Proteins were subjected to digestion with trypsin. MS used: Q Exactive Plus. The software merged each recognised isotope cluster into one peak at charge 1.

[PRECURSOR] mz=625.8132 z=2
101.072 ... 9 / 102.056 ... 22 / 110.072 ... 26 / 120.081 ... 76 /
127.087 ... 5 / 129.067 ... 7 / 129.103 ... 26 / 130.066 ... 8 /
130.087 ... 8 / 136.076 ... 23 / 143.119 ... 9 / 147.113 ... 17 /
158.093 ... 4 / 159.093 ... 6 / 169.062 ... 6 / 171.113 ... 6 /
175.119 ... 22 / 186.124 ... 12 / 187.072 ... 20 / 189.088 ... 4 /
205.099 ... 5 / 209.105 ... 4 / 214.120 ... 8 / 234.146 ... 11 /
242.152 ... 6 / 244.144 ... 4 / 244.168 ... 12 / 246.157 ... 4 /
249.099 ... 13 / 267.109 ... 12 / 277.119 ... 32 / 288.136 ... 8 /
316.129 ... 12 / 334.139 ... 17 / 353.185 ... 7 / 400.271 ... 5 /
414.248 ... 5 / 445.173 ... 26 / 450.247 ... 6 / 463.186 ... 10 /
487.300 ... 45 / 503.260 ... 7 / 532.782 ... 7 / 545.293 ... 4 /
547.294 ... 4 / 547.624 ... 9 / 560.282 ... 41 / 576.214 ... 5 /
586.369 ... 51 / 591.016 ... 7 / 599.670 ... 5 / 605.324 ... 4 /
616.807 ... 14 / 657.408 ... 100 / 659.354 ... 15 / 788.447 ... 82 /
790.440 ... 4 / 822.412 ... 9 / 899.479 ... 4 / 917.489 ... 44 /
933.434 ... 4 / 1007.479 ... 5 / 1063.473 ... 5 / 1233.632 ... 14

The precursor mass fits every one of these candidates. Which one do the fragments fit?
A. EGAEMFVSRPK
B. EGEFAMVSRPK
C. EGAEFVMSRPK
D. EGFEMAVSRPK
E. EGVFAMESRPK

EGFEMAVSRPK, candidate D.

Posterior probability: 0.99
Matched peaks: a1+ (102.06) | imm. F (120.08) | y1-H2O+ (129.10) | y1-NH3+ (130.09) | int AV-CO (143.12) | y1+ (147.11) | b2-H2O+ (169.06) | int AV (171.11) | b2+ (187.07) | int GF (205.10) | y2+ (244.17) | int FE (277.12) | b3-H2O+ (316.13) | b3+ (334.14) | y3+ (400.27) | int AVSR (414.25) | b4-H2O+ (445.17) | y8-H2O++ (450.25) | b4+ (463.19) | y4+ (487.30) | y9++ (532.78) | b5-H2O+ (576.21) | y5+ (586.37) | prec-H2O++ (616.81) | y6+ (657.41) | y7+ (788.45) | y8-H2O+ (899.48) | y8+ (917.49)